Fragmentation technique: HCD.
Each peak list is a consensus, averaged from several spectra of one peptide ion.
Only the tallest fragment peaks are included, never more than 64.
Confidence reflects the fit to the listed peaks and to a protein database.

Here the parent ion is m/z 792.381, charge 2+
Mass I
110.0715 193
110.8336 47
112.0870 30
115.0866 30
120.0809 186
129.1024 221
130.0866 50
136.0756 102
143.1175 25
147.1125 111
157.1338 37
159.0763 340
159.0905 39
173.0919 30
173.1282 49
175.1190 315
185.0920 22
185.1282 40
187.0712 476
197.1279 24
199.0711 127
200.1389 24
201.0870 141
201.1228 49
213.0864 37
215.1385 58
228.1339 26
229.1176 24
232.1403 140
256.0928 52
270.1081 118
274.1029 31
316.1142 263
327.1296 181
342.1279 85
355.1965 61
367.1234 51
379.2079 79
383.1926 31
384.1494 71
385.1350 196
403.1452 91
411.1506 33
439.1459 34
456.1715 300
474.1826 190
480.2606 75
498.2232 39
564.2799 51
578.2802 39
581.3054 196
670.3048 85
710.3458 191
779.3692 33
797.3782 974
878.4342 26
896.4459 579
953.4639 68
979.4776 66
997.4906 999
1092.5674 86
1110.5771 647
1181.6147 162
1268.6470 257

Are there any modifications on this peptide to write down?
Yes; deamidation on Q3.

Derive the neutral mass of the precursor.
Applying (m/z − 1.00728) × 2 yields 1582.747 Da.

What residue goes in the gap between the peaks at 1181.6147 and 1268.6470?
The difference is 87.0323, which corresponds to serine (S), residue mass 87.0320.

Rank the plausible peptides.
DAQ(deam)SALTVSETTFGR (prob. 99%)

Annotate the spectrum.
{"175.1190": "y1+ +R", "232.1403": "y2+ +G", "379.2079": "y3+ +F", "480.2606": "y4+ +T", "581.3054": "y5+ +T", "710.3458": "y6+ +E", "797.3782": "y7+ +S", "896.4459": "y8+ +V", "997.4906": "y9+ +T", "1110.5771": "y10+ +L", "1181.6147": "y11+ +A", "1268.6470": "y12+ +S", "187.0712": "b2+ +DA", "316.1142": "b3+ +Q(deam)", "403.1452": "b4+ +S", "474.1826": "b5+ +A", "564.2799": "y5-NH3+", "779.3692": "y7-H2O+", "878.4342": "y8-H2O+", "979.4776": "y9-H2O+", "1092.5674": "y10-H2O+", "385.1350": "b4-H2O+", "456.1715": "b5-H2O+", "670.3048": "b7-H2O+", "159.0763": "a2+", "157.1338": "AL-CO internal", "173.0919": "AQ(deam)-CO internal", "173.1282": "TV-CO internal", "185.1282": "AL internal", "197.1279": "LT-H2O internal", "201.0870": "AQ(deam) internal", "201.1228": "TV internal", "215.1385": "LT internal", "112.0870": "imm R-NH3", "120.0809": "imm F"}

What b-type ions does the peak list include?
b2, b3, b4 and b5.